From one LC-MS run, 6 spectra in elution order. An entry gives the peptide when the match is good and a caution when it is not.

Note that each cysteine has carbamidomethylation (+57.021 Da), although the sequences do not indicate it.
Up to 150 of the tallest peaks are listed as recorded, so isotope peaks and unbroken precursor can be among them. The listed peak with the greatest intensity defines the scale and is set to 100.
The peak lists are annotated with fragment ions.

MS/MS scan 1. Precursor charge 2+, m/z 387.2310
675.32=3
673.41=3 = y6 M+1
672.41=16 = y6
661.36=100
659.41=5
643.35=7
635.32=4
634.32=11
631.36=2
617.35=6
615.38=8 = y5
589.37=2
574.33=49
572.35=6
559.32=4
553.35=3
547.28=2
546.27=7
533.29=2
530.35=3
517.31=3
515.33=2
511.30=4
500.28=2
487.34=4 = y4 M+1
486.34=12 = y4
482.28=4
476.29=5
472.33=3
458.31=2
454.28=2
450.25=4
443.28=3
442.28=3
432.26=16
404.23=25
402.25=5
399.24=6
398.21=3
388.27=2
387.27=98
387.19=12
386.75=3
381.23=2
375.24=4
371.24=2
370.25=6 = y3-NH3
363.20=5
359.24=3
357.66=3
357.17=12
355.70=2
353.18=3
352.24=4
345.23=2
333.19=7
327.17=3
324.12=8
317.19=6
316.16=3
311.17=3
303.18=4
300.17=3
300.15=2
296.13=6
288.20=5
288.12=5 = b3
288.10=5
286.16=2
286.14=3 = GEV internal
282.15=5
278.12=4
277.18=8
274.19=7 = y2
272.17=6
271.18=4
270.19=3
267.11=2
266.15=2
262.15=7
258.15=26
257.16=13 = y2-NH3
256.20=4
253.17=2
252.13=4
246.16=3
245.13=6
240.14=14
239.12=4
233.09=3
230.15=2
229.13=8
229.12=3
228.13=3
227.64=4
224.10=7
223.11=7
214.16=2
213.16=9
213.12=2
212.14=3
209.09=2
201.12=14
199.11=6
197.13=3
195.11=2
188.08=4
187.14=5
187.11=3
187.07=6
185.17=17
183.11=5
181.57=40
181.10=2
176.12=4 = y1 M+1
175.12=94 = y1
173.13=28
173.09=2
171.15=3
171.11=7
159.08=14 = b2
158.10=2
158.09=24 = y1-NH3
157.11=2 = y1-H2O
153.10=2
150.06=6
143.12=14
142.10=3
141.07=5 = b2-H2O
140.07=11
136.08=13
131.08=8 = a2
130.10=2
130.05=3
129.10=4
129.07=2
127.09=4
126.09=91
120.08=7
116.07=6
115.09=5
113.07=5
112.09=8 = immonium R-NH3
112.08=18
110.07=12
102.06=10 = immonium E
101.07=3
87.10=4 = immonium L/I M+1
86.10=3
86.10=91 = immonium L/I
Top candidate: TGEVIVR (about even, 60%)
Likely co-fragmented peptide: ISGLSAAR, charge 2, m/z 387.73; its peaks: b2 201.12, y2 246.16, b3 258.15, y3 317.19, y4 404.23, y5 517.31, y6 574.33, y7 661.36

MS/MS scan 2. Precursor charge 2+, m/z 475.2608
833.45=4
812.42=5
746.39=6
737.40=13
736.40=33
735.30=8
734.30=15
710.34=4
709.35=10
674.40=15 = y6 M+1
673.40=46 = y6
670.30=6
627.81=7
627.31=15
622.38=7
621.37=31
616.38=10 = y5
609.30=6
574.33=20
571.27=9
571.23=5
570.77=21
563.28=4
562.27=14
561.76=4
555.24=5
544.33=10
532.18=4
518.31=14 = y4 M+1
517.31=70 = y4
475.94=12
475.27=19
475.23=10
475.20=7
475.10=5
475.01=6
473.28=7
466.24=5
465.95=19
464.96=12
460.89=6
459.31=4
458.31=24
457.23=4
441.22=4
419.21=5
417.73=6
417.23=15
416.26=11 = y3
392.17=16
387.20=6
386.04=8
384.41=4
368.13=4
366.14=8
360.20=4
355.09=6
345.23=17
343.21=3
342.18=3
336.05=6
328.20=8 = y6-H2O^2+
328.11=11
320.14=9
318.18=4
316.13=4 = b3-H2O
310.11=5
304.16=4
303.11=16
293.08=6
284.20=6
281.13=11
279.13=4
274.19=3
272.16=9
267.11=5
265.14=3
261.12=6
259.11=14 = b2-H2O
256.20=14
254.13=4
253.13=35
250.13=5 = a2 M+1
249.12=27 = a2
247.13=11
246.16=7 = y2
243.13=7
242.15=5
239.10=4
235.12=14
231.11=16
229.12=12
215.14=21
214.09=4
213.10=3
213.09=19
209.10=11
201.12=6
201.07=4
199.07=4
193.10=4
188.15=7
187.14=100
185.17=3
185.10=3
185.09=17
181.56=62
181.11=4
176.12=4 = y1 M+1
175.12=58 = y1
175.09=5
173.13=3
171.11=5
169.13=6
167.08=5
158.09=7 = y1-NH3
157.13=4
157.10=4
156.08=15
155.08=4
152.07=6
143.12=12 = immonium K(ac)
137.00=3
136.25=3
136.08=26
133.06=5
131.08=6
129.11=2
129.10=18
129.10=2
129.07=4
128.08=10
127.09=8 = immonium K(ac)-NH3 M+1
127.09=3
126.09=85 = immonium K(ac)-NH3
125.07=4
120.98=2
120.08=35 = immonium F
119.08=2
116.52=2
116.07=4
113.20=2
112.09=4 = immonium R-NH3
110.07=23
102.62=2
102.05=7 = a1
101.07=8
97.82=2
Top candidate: EFGVTK[Acetyl]AR (highly likely, 95%)
PTMs: acetylation on K6
Chemical formula: C42H68N12O13
Calculated mass: 948.5029 Da
Explained intensity: 27%
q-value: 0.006
Stretches of unproven order: E1-F2

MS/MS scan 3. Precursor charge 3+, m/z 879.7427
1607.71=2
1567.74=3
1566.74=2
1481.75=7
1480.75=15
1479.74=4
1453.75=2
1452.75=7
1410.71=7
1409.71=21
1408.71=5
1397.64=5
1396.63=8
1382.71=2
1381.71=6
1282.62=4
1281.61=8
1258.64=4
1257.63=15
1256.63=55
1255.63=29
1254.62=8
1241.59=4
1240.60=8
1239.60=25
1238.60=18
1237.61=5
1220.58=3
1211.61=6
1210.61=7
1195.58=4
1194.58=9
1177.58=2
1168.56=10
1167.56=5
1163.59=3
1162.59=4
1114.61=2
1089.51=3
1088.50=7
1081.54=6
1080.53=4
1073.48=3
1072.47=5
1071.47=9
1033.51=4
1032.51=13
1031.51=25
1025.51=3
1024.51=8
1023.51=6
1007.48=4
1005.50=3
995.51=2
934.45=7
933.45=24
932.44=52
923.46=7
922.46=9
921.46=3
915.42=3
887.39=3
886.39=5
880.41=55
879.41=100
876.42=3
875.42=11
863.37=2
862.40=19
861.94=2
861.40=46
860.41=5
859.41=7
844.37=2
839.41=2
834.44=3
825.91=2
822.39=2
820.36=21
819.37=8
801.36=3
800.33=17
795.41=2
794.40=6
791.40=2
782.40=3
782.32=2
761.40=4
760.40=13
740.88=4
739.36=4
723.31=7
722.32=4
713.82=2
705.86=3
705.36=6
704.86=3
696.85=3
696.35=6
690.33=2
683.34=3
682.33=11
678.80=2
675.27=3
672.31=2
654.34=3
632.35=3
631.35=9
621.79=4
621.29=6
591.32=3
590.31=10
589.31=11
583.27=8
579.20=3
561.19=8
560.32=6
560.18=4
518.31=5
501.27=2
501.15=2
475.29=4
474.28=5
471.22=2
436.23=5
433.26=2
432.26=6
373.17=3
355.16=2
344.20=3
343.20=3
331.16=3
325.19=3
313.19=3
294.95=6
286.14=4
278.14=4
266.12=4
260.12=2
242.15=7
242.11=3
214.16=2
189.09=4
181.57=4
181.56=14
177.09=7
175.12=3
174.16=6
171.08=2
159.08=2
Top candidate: no peptide assigned

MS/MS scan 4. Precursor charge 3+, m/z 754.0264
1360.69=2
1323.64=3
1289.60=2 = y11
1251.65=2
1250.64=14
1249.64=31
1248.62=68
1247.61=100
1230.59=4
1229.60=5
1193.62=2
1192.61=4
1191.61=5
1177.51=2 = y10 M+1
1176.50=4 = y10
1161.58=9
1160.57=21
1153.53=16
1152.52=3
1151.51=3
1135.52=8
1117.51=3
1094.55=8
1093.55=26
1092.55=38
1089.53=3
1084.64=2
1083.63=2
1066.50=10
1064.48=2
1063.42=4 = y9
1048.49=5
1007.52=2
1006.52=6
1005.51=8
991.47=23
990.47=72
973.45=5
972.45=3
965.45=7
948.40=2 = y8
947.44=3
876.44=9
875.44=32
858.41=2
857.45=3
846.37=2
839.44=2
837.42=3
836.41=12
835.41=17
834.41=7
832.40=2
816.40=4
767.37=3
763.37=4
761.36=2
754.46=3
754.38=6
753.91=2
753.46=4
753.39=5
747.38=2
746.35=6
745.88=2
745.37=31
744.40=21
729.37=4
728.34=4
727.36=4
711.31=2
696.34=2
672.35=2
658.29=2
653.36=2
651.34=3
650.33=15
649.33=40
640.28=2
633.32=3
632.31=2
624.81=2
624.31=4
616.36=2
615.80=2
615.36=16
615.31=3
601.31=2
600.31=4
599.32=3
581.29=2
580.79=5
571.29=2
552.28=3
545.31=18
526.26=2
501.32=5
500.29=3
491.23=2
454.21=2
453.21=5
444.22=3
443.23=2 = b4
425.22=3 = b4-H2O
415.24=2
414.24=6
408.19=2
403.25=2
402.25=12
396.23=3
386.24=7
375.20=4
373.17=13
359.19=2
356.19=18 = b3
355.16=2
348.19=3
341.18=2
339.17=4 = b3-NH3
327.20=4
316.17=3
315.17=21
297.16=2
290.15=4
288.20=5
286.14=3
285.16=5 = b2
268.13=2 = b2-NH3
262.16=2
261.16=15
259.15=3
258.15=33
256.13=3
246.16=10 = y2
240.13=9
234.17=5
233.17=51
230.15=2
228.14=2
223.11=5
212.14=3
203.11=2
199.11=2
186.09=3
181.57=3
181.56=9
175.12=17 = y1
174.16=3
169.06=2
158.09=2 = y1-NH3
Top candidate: NK[Acetyl]ASAENTLLLDDEEEEAAR (more likely than not, 80%)

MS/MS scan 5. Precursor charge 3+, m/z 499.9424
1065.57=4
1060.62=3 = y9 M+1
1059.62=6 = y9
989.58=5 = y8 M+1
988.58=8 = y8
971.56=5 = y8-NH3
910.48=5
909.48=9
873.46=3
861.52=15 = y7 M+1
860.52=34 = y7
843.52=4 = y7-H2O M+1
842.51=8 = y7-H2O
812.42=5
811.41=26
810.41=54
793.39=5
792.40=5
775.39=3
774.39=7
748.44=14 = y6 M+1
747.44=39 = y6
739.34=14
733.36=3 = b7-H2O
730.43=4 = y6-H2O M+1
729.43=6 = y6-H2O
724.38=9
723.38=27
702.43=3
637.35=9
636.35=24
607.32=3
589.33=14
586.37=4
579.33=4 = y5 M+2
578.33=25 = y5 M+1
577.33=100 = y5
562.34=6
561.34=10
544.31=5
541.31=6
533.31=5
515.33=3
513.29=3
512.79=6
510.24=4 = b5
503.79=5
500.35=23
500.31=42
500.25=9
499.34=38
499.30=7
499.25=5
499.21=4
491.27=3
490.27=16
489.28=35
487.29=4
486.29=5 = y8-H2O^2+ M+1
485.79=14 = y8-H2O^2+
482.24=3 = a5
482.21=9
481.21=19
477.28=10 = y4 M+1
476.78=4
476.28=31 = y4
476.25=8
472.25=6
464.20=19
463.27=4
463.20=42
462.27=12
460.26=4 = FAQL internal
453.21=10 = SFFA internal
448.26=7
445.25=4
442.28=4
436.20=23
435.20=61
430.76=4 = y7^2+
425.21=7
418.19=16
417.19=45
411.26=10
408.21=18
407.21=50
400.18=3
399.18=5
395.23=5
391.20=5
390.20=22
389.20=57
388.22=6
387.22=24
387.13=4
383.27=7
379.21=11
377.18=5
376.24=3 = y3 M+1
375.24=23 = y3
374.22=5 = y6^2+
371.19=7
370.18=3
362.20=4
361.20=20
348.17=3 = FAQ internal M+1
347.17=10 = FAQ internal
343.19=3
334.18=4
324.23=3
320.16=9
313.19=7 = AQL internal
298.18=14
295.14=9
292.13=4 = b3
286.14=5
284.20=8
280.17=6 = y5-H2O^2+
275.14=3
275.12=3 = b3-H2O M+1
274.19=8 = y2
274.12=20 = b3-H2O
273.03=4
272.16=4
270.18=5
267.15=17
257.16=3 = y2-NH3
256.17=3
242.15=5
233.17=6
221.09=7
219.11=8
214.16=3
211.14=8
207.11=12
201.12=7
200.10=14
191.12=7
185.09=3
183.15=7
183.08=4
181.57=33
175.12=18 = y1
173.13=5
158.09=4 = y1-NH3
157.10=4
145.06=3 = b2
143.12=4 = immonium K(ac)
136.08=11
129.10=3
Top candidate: GSFFAQLK[Acetyl]TTTVR (almost certain, 99%)
PTMs: acetylation on K8
Chemical formula: C68H108N18O20
Calculated mass: 1496.7987 Da
Explained intensity: 28%
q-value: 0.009
Protein match: DNA-directed RNA polymerase I subunit RPA135 (RPA135, P22138)
Protein's organism: Saccharomyces cerevisiae
Stretches of unproven order: G1-S2

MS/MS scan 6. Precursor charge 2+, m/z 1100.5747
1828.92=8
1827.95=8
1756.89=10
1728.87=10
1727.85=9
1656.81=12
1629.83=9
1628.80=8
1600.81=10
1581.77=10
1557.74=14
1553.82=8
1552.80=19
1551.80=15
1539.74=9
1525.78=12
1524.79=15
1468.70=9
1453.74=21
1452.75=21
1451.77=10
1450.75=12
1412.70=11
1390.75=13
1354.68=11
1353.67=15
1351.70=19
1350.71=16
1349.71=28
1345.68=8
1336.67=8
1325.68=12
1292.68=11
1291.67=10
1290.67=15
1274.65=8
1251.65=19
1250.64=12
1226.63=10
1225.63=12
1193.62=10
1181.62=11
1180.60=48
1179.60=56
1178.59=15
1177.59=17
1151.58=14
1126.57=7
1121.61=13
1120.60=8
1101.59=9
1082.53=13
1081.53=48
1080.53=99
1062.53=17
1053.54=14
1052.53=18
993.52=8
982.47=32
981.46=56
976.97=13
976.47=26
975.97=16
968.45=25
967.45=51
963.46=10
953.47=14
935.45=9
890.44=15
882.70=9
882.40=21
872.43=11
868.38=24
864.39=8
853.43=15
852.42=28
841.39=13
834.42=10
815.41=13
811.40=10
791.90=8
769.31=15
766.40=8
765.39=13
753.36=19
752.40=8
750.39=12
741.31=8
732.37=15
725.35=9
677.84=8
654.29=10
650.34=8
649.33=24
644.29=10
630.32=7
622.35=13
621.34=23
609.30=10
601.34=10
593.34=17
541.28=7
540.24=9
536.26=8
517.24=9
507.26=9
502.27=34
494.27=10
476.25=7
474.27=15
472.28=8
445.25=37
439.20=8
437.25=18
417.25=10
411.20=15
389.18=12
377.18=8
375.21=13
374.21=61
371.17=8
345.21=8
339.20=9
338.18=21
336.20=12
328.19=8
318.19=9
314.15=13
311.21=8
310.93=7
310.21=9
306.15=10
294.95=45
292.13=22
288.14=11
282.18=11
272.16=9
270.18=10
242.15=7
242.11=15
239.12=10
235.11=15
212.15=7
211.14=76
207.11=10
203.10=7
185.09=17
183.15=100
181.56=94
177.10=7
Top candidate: unassigned

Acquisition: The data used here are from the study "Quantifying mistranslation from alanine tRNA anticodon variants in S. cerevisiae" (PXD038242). Sample organism: Saccharomyces cerevisiae. Conditions of this sample: material: cells; medium: medium lacking leucine and uracil. Cleavage enzyme: trypsin. The fragmentation method was HCD, and the measurements were made on Orbitrap Eclipse.